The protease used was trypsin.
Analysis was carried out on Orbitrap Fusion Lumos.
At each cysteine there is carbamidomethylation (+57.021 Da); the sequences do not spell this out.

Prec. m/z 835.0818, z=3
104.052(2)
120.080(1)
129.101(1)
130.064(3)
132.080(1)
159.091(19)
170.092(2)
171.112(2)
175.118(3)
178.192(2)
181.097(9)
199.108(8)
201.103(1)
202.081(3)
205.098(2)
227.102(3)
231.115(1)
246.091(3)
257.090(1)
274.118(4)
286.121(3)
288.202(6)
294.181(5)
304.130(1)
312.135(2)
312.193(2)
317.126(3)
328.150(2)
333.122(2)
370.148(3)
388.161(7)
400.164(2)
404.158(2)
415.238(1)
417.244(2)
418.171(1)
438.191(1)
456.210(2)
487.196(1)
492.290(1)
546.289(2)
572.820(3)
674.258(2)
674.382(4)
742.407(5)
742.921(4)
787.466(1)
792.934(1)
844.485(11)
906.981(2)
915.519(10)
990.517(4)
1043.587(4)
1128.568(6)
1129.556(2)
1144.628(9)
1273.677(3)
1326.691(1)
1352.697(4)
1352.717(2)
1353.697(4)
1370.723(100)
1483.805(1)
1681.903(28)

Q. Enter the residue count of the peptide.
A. Number of residues: 22.

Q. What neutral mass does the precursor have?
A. 2502.224 Da, where the mass equals 3 times (m/z − 1.00728).

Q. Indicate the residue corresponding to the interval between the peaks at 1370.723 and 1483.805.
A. They sit 113.082 apart, and that matches leucine or isoleucine (L/I) (residue mass 113.084).

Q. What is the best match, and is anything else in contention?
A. WSNMATMPTLPETQAGIKEEIR (very high)

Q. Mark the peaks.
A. y1+ at 175.118; y2+ at 288.202; y3+ at 417.244; y4+ at 546.289; y5+ at 674.382; y6+ at 787.466; y7+ at 844.485; y8+ at 915.519; y9+ at 1043.587; y10+ at 1144.628; y10++ at 572.820; y11+ at 1273.677; y12+ at 1370.723; y13+ at 1483.805; y13++ at 742.407; y14++ at 792.934; y15+ at 1681.903; y16++ at 906.981; b2+ at 274.118; b3+ at 388.161; y12-H2O+ at 1352.717; y12-NH3+ at 1353.697; b3-H2O+ at 370.148; b6-NH3+ at 674.258; GI internal at 171.112; PT-H2O internal at 181.097; PT internal at 199.108; SN internal at 202.081; PE internal at 227.102; NM internal at 246.091; MAT-H2O internal at 286.121; PTL-H2O internal at 294.181; MAT internal at 304.130; PTL internal at 312.193; NMA internal at 317.126; PET internal at 328.150; SNM internal at 333.122; SNMA internal at 404.158; NMAT internal at 418.171; PETQ internal at 456.210; Imm-M at 104.052; Imm-W at 159.091

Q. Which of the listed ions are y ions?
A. y1, y2, y3, y4, y5, y6, y7, y8, y9, y10, y11, y12, y13, y14, y15 and y16.

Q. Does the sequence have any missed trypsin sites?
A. The chain stayed uncut after K18, which makes 1.

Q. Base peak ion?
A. For m/z 1370.723, the assignment is y12+: the last 12 residues (PETQAGIKEEIR), charge 1+.

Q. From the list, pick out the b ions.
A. b2 and b3.